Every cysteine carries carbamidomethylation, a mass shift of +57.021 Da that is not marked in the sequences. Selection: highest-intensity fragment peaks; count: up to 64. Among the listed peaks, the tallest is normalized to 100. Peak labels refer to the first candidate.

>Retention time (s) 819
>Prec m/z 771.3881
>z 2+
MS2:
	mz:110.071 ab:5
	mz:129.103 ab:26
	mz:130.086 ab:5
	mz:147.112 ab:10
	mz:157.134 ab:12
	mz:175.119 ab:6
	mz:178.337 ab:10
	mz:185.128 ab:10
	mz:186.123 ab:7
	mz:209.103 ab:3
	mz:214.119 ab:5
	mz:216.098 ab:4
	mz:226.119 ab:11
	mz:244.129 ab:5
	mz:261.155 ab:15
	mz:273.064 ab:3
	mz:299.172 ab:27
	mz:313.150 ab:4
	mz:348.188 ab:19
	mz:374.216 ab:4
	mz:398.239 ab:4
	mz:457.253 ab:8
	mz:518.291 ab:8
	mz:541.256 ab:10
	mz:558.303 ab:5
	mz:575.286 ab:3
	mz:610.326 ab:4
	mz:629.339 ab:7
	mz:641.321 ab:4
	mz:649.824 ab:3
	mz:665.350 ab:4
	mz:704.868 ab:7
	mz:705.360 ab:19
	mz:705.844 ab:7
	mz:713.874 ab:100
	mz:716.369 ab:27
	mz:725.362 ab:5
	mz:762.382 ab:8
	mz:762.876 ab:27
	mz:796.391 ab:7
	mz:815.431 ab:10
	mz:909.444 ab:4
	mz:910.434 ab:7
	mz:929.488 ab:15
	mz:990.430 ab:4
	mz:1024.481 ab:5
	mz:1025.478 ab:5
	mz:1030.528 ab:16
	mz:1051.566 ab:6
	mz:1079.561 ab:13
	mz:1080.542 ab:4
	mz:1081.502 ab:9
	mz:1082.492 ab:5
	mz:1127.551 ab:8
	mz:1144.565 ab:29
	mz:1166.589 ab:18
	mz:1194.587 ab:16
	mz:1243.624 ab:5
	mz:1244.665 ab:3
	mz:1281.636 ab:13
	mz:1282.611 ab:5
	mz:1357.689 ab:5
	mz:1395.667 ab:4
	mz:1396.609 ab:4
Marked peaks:
mz,ion
147.112,y_1 +K
261.155,y_2 +N
348.188,y_3 +S
518.291,y_5 +GL
665.350,y_12^2+
713.874,y_13^2+ +P
725.362,b_6
796.391,b_7 +A
910.434,b_8 +N
1024.481,b_9 +N
1081.502,b_10 +G
541.256,b_10^2+
1194.587,b_11 +L
1281.636,b_12 +S
641.321,b_12^2+
1395.667,b_13 +N
129.103,y_1-18
130.086,y_1-17
244.129,y_2-17
704.868,y_13-18^2+
705.360,y_13-17^2+
1166.589,a_11
762.382,precursor-18^2+
762.876,precursor-17^2+
610.326,int. PIRNE
1025.478,b_9 iso1
Shortlist:
  DPIRNEANNGLSNK (prob. 99%)
Modifications: none
Chemical formula: C62H104N22O24
Mass error: +1.5 ppm
Explained intensity: 54%
Backbone bonds with an ion: 10 of 13
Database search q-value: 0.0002
From protein: Peptidyl-prolyl cis-trans isomerase (VC_1849, Q9KQZ8)
Organism: Vibrio cholerae
Order taken from the database: I3-E6

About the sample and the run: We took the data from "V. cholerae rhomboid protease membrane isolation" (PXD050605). The sample was prepared from Vibrio cholerae O1 biovar El Tor str. N16961. The sample: strain: N16961; material: membrane fraction; fraction: gel band 10. Cleavage enzyme: trypsin. The instrument in this experiment was Orbitrap Fusion Lumos.